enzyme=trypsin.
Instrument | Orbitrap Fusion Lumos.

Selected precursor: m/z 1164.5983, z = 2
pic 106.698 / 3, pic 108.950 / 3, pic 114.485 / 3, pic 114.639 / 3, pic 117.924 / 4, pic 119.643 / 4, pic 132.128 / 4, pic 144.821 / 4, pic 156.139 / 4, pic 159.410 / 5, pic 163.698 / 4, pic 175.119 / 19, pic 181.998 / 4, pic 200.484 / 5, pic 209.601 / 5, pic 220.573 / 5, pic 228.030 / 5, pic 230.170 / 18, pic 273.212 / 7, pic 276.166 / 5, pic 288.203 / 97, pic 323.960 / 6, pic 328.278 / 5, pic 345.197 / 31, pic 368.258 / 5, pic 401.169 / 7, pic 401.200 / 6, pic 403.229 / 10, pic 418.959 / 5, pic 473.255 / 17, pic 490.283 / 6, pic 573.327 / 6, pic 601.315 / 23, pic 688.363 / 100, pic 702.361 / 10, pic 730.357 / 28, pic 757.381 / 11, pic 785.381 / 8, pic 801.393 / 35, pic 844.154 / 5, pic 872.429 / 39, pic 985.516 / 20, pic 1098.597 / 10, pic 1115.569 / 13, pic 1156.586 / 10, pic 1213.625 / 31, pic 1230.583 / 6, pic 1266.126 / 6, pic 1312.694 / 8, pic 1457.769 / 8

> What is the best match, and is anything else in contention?
(+229.16)-DQQEAALLDVVNDGVEDLR - near certain

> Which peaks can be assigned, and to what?
mz,ion
175.12,y1
230.17,whole tag
288.20,y2
345.20,b1
401.17,internal-DGVE
403.23,y3
473.26,b2
601.32,b3
688.36,y6
702.36,a4
730.36,b4
785.38,y7-H2O
801.39,b5
872.43,b6
985.52,b7
1098.60,b8
1115.57,y10
1213.63,b9
1312.69,b10